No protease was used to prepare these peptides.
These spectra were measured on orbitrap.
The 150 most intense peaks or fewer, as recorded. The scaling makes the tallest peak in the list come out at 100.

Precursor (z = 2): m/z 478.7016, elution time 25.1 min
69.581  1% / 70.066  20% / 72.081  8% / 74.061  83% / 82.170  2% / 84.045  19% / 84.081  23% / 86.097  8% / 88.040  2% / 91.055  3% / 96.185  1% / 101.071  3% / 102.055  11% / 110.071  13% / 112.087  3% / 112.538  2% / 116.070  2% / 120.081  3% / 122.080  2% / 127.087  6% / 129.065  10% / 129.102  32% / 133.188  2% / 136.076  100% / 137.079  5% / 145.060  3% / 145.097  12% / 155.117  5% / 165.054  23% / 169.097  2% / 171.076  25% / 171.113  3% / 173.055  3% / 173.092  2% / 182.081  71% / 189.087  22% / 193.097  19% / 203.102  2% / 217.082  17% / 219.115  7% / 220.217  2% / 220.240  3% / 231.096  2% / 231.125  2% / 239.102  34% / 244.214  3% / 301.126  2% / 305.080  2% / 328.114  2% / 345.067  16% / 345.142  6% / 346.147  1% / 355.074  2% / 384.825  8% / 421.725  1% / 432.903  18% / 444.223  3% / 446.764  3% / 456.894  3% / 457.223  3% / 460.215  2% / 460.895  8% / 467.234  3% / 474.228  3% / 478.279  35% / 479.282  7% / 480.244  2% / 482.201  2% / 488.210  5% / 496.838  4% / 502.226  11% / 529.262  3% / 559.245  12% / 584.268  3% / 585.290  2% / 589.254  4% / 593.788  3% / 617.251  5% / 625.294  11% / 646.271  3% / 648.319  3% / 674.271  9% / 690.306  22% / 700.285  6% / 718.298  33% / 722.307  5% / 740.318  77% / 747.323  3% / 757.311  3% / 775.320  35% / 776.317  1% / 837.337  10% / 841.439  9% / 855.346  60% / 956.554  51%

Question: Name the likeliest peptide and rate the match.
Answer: TDDRTEGY
Probability: 99%
Next best: nothing close

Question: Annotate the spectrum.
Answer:
74.06 a1
84.05 imm(E-18)
88.04 imm(D)
102.06 imm(E)
112.09 imm(R-17)
136.08 imm(Y)
137.08 imm(Y) M+1
182.08 y1
189.09 a2
203.10 int(TE-28)
217.08 b2
231.10 int(TE)
239.10 y2
444.22 int(RTEG)
460.22 a4
488.21 b4
502.23 int(DRTE)
589.25 b5
625.29 y5
690.31 a6
700.29 b6-18
718.30 b6
722.31 y6-18
740.32 y6
747.32 a7
757.31 b7-18
775.32 b7
776.32 b7 M+1
837.34 y7-18
855.35 y7

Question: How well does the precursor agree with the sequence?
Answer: The calculated m/z equals 478.7014; accordingly, the error equals +0.4 ppm.

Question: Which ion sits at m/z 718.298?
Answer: m/z 718.298: b6, the first 6 residues (TDDRTE), charge 1+.

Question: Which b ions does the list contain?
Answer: b2, b4, b5, b6 and b7.

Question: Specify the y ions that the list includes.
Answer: y1, y2, y5, y6 and y7.